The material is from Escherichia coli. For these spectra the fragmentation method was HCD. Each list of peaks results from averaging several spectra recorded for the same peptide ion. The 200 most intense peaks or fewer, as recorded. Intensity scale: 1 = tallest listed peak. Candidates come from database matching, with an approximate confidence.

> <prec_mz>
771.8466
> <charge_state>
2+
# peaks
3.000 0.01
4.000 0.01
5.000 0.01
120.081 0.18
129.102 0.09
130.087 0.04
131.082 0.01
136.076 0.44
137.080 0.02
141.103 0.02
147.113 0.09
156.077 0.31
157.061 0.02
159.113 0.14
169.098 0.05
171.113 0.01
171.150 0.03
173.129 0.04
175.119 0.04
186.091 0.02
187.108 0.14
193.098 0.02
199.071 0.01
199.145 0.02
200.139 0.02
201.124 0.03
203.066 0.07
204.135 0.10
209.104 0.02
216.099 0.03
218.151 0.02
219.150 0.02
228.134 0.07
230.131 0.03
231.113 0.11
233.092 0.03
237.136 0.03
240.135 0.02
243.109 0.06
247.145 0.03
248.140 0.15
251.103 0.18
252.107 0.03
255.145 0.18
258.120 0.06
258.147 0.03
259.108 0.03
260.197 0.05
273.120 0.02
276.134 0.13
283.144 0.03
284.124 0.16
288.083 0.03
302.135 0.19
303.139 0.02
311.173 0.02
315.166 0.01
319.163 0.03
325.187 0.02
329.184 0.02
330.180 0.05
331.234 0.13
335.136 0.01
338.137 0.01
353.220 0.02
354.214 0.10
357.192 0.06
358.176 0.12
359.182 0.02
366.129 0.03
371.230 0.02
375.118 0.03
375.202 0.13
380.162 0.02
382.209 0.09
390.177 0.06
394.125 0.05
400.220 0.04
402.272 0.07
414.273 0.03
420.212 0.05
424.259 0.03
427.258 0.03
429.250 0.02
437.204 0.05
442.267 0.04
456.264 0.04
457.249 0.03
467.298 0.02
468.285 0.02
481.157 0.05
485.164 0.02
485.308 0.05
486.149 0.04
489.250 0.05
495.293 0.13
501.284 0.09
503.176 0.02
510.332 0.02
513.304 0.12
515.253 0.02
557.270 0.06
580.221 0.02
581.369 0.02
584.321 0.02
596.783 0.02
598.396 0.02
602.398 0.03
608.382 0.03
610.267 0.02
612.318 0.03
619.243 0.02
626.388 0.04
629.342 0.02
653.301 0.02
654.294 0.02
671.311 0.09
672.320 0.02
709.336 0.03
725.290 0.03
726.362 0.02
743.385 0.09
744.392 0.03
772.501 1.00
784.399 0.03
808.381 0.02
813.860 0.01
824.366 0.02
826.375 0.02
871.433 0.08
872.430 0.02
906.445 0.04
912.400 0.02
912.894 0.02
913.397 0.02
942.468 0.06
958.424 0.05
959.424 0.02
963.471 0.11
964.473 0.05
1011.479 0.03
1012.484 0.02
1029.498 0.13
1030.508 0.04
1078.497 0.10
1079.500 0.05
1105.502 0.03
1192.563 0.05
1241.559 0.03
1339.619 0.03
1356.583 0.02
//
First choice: VSDYDGYNQFVVH
Probability: 0.99
Other possibilities: none close
Modified residues: none
Formula: C70H95N17O23
Calculated mass: 1541.6787 Da
Matched intensity: 35%
Residues the ladder does not order: V1-S2
Fragment matches: 120.081 is imm. F; 136.076 is imm. Y; 137.080 is imm. Y iso1; 156.077 is y1; 159.113 is a2; 169.098 is b2-18; 187.108 is b2; 237.136 is y2-18; 255.145 is y2; 284.124 is b3-18; 302.135 is b3; 303.139 is b3 iso1; 335.136 is int(GYN); 354.214 is y3; 366.129 is int(SDY); 375.202 is int(QFV); 390.177 is int(NQF); 394.125 is int(DYD); 481.157 is int(SDYD); 489.250 is int(NQFV); 501.284 is y4; 580.221 is b5; 612.318 is y5-17; 619.243 is b6-18; 629.342 is y5; 726.362 is y6-17; 743.385 is y6; 744.392 is y6 iso1; 906.445 is y7; 963.471 is y8; 964.473 is y8 iso1; 1078.497 is y9; 1079.500 is y9 iso1; 1241.559 is y10; 1356.583 is y11